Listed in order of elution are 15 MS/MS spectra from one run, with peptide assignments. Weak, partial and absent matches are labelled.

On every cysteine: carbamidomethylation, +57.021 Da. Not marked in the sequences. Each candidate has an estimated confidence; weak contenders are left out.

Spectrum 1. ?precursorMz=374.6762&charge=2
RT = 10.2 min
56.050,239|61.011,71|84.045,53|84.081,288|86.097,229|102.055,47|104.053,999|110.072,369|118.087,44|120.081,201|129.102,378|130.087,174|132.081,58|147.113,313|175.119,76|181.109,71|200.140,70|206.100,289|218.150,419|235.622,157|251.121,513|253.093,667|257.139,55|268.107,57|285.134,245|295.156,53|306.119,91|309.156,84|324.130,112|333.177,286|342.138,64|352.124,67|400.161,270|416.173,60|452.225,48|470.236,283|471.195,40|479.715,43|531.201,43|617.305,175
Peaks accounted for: 84.081 Imm-K-NH3 | 129.102 y1-H2O | 130.087 y1-NH3 | 147.113 y1 | 200.140 y2-H2O | 218.150 y2 | 333.177 y3 | 416.173 b4 | 531.201 b5
Suggested sequence: KDGDDAK, probability 0.35; other, probability 0.65
Neutral mass: 747.338 Da

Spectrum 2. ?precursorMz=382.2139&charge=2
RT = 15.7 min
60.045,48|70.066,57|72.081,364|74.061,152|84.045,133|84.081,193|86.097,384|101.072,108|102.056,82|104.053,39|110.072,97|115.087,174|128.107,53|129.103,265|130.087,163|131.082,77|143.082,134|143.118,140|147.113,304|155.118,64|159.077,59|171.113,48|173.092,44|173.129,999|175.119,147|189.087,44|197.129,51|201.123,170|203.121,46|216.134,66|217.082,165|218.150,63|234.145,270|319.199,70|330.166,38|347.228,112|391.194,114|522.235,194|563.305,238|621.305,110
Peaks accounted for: 60.045 Imm-S | 72.081 Imm-V | 74.061 a1 | 84.045 Imm-E-H2O | 84.081 Imm-K-NH3 | 86.097 Imm-L/I | 102.056 Imm-E | 129.103 y1-H2O | 130.087 y1-NH3 | 147.113 y1 | 173.129 a2 | 189.087 internal SE-CO | 201.123 b2 | 216.134 y2-H2O | 217.082 internal SE | 234.145 y2 | 330.166 internal SEI | 347.228 y3 | 563.305 y5
Suggested sequence: TVSEISK, probability 0.65; other, probability 0.35
Neutral mass: 762.413 Da

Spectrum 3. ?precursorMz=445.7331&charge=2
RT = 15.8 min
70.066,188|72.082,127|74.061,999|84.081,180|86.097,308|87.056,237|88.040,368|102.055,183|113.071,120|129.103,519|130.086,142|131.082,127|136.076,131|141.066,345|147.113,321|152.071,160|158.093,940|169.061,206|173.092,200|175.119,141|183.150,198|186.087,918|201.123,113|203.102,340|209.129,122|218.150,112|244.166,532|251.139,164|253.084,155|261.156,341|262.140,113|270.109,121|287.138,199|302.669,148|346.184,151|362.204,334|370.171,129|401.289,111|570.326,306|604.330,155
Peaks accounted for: no assignments
Suggested sequence: no reliable match
Neutral mass: 889.452 Da

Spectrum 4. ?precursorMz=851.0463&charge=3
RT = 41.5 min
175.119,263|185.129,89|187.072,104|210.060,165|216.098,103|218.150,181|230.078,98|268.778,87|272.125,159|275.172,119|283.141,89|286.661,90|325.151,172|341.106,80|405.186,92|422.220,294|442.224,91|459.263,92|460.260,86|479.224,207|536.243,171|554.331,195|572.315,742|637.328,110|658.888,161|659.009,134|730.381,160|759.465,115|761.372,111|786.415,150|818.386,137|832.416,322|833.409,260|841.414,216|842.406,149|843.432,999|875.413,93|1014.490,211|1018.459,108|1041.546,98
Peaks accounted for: no assignments
Suggested sequence: no peptide assigned
Neutral mass: 2550.117 Da

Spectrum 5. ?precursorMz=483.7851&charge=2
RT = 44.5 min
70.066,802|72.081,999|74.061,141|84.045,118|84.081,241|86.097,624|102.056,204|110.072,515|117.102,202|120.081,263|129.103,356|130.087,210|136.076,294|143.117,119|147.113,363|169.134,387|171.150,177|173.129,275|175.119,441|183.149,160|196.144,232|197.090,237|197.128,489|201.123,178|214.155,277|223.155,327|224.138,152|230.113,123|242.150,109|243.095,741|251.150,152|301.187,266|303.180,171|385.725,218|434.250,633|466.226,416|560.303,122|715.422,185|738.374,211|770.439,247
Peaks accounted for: 70.066 Imm-P | 72.081 Imm-V | 74.061 Imm-T | 84.081 Imm-K-NH3 | 86.097 Imm-L/I | 129.103 y1-H2O | 130.087 y1-NH3 | 147.113 y1 | 169.134 a2 | 197.128 b2 | 301.187 y3 | 385.725 y8++ | 434.250 y9++ | 560.303 y6 | 770.439 y8
Suggested sequence: VPPIASTPGK, probability 0.80; other, probability 0.20
Neutral mass: 965.556 Da

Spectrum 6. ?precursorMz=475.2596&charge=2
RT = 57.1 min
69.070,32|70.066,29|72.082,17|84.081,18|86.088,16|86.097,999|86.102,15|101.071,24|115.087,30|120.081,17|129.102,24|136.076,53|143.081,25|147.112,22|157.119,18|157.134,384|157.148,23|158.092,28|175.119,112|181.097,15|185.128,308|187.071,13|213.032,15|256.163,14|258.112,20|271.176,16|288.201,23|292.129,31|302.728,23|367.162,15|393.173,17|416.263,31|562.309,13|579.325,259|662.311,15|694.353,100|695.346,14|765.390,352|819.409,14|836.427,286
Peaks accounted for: no assignments
Suggested sequence: unidentified
Neutral mass: 948.505 Da

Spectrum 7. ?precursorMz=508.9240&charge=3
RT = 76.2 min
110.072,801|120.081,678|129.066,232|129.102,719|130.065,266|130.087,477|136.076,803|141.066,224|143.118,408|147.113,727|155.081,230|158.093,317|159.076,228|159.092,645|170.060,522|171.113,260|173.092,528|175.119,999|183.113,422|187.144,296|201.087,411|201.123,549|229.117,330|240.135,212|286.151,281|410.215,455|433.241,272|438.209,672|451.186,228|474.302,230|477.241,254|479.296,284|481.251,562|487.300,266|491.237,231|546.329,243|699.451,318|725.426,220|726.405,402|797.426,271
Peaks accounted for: 110.072 Imm-H | 158.093 y1-NH3 | 159.092 Imm-W | 175.119 y1 | 410.215 b4-H2O | 474.302 y4 | 797.426 y7
Suggested sequence: WAVADNAAHDSIVR, probability 0.60; other, probability 0.40
Neutral mass: 1523.750 Da

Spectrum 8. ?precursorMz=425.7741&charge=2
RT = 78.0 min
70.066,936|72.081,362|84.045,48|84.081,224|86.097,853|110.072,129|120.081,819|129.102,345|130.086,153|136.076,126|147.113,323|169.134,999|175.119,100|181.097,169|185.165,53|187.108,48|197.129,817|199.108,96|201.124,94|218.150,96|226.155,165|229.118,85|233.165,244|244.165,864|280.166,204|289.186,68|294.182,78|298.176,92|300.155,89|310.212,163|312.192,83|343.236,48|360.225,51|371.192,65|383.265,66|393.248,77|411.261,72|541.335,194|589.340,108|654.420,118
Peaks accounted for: 70.066 Imm-P | 72.081 Imm-V | 84.081 Imm-K-NH3 | 86.097 Imm-L/I | 129.102 y1-H2O | 130.086 y1-NH3 | 147.113 y1 | 185.165 a2 | 201.124 internal LS | 226.155 y2-H2O | 244.165 y2 | 280.166 internal PLS-H2O | 298.176 internal PLS | 310.212 b3 | 541.335 y5
Suggested sequence: VLPPLSPK, probability 0.30; VPLPLSPK, probability 0.10; other, probability 0.60
Neutral mass: 849.534 Da

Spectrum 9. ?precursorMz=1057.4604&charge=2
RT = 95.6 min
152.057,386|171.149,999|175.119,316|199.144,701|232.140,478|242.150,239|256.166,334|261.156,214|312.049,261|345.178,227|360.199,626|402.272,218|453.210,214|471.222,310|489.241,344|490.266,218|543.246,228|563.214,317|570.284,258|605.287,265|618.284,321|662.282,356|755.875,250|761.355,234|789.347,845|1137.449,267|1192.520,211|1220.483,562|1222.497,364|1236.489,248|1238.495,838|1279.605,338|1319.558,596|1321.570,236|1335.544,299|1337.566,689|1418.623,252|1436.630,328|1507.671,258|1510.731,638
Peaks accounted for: no assignments
Suggested sequence: not identified
Neutral mass: 2112.906 Da

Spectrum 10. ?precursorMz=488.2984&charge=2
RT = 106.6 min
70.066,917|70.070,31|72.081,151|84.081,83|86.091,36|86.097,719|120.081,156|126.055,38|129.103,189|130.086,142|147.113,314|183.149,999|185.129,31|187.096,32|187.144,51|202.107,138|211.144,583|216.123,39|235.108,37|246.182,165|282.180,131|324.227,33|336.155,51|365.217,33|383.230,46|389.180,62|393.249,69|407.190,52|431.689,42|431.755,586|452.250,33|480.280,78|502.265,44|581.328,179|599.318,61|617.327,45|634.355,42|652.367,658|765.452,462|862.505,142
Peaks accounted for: 70.066 Imm-P | 72.081 Imm-V | 84.081 Imm-K-NH3 | 86.097 Imm-L/I | 129.103 y1-H2O | 130.086 y1-NH3 | 147.113 y1 | 183.149 a2 | 211.144 b2 | 324.227 b3 | 383.230 y6++ | 407.190 internal DKY | 431.755 y7++ | 634.355 y5-H2O | 652.367 y5 | 765.452 y6 | 862.505 y7
Suggested sequence: LPIVDKYK, probability 0.60; other, probability 0.40
Neutral mass: 974.582 Da

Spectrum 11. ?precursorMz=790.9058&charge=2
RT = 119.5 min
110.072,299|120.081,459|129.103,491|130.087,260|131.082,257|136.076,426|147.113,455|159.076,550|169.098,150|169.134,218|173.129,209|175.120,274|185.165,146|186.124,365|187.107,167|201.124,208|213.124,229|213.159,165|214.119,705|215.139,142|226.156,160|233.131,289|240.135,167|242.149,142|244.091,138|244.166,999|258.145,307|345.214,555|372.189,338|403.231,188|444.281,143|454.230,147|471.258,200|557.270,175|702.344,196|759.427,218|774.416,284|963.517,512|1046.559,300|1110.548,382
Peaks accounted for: no assignments
Suggested sequence: no peptide assigned
Neutral mass: 1579.797 Da

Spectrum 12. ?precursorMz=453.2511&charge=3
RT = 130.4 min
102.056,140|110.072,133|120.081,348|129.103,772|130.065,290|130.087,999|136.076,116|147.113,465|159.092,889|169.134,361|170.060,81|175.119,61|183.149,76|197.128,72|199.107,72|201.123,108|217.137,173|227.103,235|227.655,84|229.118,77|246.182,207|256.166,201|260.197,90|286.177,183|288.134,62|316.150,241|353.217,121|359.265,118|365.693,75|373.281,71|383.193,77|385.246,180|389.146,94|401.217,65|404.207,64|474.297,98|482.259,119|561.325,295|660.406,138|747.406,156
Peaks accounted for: no assignments
Suggested sequence: unidentified
Neutral mass: 1356.731 Da

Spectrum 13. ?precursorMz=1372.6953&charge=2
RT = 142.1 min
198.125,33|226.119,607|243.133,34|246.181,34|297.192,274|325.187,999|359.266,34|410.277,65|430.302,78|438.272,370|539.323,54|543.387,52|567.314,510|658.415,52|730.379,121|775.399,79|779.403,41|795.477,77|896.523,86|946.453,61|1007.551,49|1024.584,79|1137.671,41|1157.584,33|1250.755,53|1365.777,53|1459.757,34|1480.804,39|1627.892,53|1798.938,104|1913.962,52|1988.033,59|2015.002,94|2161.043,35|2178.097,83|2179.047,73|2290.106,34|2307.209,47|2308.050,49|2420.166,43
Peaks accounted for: no assignments
Suggested sequence: none found
Neutral mass: 2743.376 Da

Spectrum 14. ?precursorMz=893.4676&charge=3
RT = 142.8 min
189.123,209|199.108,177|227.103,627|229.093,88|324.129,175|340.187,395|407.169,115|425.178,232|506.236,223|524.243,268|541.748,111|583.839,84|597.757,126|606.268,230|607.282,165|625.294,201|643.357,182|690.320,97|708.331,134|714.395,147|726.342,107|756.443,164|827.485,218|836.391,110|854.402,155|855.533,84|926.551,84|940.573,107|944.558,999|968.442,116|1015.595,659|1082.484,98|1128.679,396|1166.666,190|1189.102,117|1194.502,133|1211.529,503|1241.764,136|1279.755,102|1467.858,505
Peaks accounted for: no assignments
Suggested sequence: unidentified
Neutral mass: 2677.381 Da

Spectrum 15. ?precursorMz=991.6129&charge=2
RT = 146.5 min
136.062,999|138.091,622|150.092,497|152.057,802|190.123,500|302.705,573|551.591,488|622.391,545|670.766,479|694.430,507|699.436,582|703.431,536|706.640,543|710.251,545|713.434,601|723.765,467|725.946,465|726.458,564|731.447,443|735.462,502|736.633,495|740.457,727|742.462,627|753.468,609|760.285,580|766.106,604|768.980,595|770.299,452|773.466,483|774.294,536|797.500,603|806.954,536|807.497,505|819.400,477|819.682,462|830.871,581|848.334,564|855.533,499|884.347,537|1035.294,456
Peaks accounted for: no assignments
Suggested sequence: none found
Neutral mass: 1981.211 Da

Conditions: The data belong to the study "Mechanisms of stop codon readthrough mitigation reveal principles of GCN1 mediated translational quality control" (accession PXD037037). The study's record names Caenorhabditis elegans and Homo sapiens. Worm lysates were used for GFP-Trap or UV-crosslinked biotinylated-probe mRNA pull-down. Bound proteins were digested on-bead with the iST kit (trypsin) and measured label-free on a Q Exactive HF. Enzyme: trypsin. Note that the data were acquired on Q Exactive HF with HCD fragmentation.